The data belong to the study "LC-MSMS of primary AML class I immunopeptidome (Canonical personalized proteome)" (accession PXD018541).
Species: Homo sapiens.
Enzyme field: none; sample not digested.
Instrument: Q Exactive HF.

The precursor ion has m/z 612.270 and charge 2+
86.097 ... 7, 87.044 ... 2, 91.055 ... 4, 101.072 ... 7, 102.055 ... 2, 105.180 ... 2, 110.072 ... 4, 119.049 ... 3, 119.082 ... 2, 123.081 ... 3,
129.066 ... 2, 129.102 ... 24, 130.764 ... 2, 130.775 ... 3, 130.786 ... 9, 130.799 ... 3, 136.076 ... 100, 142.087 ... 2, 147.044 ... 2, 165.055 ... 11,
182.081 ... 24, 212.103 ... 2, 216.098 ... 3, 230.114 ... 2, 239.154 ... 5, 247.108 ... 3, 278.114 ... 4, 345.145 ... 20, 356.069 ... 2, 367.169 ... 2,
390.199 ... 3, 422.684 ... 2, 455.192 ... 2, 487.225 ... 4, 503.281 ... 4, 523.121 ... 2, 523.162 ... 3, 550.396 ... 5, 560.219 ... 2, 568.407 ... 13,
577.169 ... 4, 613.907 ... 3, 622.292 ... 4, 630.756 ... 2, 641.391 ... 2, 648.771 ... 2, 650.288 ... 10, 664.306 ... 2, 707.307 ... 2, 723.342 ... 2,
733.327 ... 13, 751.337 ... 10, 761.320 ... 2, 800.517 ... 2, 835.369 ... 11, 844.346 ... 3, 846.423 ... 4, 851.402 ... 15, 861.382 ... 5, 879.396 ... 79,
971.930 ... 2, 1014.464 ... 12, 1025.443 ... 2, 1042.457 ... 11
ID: SQRDYTQYY
Conf.: 99%
Mods: none | Elemental formula: C54H74N14O19 | Intensity explained: 65% | Cleavages seen: 6 of 8 | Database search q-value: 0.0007 | Organism: Homo sapiens | Precursor neutral mass: 1222.525 Da | Stretches of unproven order: S1-Q2, R3-D4
Fragment assignments: y1+ at 182.081 | y2+ at 345.145 | b2+ at 216.098 | b4+ at 487.225 | b5+ at 650.288 | b6+ at 751.337 | b7+ at 879.396 | b8+ at 1042.457 | y3-H2O+ at 455.192 | b6-H2O+ at 733.327 | b6-H2O++ at 367.169 | b7-H2O+ at 861.382 | a5+ at 622.292 | a6+ at 723.342 | a7+ at 851.402 | a8+ at 1014.464 | int(TQ-H2O) at 212.103 | int(TQ) at 230.114 | immonium Q at 101.072 | immonium Y at 136.076